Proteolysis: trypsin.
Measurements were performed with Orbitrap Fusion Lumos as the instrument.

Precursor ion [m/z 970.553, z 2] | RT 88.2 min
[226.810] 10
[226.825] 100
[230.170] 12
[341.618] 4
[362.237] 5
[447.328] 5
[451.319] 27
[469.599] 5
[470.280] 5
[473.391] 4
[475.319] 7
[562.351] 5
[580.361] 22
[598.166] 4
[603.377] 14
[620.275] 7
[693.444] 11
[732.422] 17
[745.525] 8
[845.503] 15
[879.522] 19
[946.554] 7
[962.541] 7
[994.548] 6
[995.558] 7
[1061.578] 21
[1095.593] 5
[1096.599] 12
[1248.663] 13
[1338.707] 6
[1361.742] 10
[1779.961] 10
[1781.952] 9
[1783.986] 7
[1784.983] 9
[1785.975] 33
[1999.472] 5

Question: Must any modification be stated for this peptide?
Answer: Reportable modification: yes; a TMTpro tag on the N-terminus and a TMTpro tag on K11.

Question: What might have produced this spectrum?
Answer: (+304.21)-GLQEITDWIEK(+304.21)
Confidence in the match: very strong, 99%
Other contenders: none in contention

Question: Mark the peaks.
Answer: 451.319 is y1 +K(+304.21); 580.361 is y2 +E; 693.444 is y3 +I; 879.522 is y4 +W; 994.548 is y5 +D; 1095.593 is y6 +T; 362.237 is b1 +(+304.21)-G; 475.319 is b2 +L; 603.377 is b3 +Q; 732.422 is b4 +E; 845.503 is b5 +I; 946.554 is b6 +T; 1061.578 is b7 +D; 562.351 is y2-H2O; 447.328 is a2; 995.558 is y5 13C

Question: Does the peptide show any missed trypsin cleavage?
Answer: No site was missed.